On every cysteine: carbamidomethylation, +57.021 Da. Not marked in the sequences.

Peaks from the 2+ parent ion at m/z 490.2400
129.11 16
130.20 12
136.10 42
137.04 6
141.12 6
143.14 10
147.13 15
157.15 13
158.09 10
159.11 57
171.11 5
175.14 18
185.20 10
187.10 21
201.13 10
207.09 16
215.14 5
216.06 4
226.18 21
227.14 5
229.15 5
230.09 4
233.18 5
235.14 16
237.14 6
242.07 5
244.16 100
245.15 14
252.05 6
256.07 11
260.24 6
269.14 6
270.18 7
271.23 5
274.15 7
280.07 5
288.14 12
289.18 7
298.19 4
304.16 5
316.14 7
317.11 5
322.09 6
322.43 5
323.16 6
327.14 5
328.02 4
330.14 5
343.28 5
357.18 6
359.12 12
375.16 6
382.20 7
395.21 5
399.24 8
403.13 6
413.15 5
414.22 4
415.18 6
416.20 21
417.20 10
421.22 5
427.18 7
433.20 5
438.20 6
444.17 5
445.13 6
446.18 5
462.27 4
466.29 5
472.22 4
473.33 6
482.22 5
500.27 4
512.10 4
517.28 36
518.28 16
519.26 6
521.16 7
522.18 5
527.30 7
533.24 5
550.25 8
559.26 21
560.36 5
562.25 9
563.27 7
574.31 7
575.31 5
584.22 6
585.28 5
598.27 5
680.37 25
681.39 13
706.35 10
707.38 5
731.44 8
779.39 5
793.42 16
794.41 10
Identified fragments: [(244.16, "y2"), (159.11, "a2"), (226.18, "y2-H2O"), (187.10, "b2"), (559.26, "y5"), (793.42, "y7"), (129.11, "y1-H2O"), (147.13, "y1"), (359.12, "y3"), (256.07, "b3-H2O"), (794.41, "y7 isotope"), (706.35, "y6"), (274.15, "b3"), (403.13, "b4-H2O"), (707.38, "y6 isotope"), (560.36, "y5 isotope"), (421.22, "b4"), (472.22, "y4")]
Peptide call: DASFSLDPK - 0.99
PTMs: none
Elemental formula: C43H66N10O16
Calculated monoisotopic mass: 978.4658 Da
Explained intensity: 34%
Bond coverage: 7 of 8
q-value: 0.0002
Protein match: ABC transporter related (Tery_0299, Q119P6)
Residues: 21-29
Residues whose order the peaks leave open: D1-A2

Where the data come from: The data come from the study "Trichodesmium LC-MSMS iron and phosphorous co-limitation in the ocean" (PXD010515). Sample origin: Trichodesmium erythraeum IMS101. The sample: strain: IMS101. Proteins were proteolysed with trypsin. Run on Orbitrap Fusion. Expect fragment mass errors of up to 0.5 m/z.